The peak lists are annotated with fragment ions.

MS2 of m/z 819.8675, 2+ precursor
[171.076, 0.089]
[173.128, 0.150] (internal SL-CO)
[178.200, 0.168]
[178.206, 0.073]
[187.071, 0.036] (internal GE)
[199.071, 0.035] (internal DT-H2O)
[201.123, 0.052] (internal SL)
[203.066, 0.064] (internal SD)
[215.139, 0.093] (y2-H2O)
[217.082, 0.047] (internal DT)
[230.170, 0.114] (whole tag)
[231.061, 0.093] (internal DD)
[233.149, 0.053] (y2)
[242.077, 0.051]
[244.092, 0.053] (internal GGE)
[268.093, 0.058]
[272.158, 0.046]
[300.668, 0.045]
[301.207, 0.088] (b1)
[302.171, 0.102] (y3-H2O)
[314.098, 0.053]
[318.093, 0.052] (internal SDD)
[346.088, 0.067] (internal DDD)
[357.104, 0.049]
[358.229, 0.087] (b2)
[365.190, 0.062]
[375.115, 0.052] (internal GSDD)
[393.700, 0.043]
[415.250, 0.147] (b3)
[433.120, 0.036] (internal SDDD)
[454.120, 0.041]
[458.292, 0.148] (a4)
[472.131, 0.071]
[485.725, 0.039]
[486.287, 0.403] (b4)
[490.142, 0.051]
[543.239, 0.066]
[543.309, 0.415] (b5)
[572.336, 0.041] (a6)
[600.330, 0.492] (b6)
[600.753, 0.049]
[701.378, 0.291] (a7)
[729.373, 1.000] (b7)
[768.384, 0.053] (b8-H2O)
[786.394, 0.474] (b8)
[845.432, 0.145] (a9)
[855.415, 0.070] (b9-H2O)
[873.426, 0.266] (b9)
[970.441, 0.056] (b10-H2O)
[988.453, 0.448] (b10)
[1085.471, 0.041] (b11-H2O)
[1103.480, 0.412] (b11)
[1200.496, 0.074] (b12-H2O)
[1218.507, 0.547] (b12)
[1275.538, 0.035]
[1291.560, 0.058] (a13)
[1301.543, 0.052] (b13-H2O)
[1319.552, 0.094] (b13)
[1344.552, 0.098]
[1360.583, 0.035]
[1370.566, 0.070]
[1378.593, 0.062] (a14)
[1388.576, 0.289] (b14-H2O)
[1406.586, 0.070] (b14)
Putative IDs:
#1 [TMT6plex]-AGGAGGEGSDDDTSLT	0.99
Monoisotopic mass: 1637.7219 Da; Matched intensity: 85%; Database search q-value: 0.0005; Protein: START domain-containing protein 10 (Stard10, Q9JMD3); Protein's organism: Mus musculus; Precursor neutral mass: 1637.720 Da; Residues whose order the peaks leave open: L15-T16

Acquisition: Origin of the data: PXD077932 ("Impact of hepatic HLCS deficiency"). Sample from Mus musculus. Conditions of this sample: run type: fraction series; material: liver; genotype: Hlcs floxed; time: 24 h fasted; tmt mix: eGFP-injected control and iCre-injected Hlcs liver knockout; fraction: 22. Protein cleavage by trypsin. These are HCD spectra acquired on Orbitrap Fusion Lumos.